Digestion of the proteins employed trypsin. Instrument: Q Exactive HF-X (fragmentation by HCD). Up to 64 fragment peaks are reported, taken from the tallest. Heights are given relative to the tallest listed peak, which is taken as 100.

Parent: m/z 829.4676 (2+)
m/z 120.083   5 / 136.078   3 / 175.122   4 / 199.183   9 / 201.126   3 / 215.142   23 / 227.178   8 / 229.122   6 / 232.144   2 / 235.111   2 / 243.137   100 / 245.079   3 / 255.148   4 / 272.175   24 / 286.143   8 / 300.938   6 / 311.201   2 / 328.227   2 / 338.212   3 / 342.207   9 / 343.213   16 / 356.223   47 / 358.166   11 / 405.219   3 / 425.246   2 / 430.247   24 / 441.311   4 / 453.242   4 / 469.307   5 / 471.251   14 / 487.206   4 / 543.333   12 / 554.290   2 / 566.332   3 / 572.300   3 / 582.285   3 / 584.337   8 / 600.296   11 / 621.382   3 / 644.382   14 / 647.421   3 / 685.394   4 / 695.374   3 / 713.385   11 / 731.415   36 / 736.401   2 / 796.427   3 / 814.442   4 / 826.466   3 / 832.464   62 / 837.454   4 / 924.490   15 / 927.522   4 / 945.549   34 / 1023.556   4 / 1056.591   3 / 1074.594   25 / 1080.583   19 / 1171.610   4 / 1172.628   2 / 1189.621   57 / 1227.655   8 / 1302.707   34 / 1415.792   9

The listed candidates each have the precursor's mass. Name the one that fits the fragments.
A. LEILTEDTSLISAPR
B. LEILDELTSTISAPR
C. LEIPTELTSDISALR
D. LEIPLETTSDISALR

Answer: B

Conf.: almost certain, 99%
Assigned peaks:
mz,ion
175.12,y1
199.18,IL-28 internal
201.13,IS internal
215.14,a2
227.18,IL internal
229.12,LD internal
243.14,b2
245.08,DE internal
255.15,y2-17
272.18,y2
328.23,a3
338.21,b3-18
342.21,ILD internal
343.21,y3
356.22,b3
358.17,LDE internal
430.25,y4
441.31,a4
469.31,b4
471.25,EILD internal
543.33,y5
566.33,b5-18
584.34,b5
644.38,y6
695.37,b6-18
713.39,b6
731.42,y7
826.47,b7
832.46,y8
927.52,b8
945.55,y9
1056.59,y10-18
1074.59,y10
1171.61,y11-18
1189.62,y11
1302.71,y12
1415.79,y13
Another precursor seems to contribute: VADFFGVSTDYLLGR, 2+, precursor 830.43. Ions: y2 232.14, b3 286.14, y5 621.38, y7 837.45, y8 924.49, y9 1023.56, y10 1080.58, y11 1227.66